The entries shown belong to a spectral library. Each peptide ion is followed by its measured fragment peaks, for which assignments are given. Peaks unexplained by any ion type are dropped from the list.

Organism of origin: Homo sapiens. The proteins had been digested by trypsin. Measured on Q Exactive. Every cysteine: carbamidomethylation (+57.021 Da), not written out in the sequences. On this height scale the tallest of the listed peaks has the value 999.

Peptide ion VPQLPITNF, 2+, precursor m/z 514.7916
m=101.071 h=106 [imm. Q], m=120.081 h=999 [imm. F], m=166.087 h=437 [y1], m=226.119 h=238 [int(PQ)], m=263.103 h=225 [y2-NH3]
m=280.130 h=110 [y2], m=325.187 h=100 [b3], m=339.202 h=420 [int(PQL)], m=438.270 h=470 [b4], m=535.324 h=215 [b5]
m=648.407 h=198 [b6]
Chance of being right: 99%

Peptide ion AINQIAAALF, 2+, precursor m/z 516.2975
m=120.081 h=999 [imm. F], m=157.134 h=147 [a2], m=166.086 h=670 [y1], m=185.128 h=131 [b2], m=214.119 h=54 [int(AAA)]
m=243.109 h=170 [int(NQ)], m=256.166 h=100 [int(IAA)], m=279.171 h=152 [y2], m=299.172 h=36 [b3], m=327.200 h=45 [int(IAAA)]
m=356.192 h=105 [int(INQ)], m=427.231 h=105 [b4], m=540.312 h=44 [b5], m=594.323 h=32 [b6-NH3], m=611.346 h=43 [b6]
m=665.360 h=51 [b7-NH3], m=682.385 h=47 [b7], m=736.398 h=35 [b8-NH3], m=753.425 h=39 [b8]
Chance of being right: 99%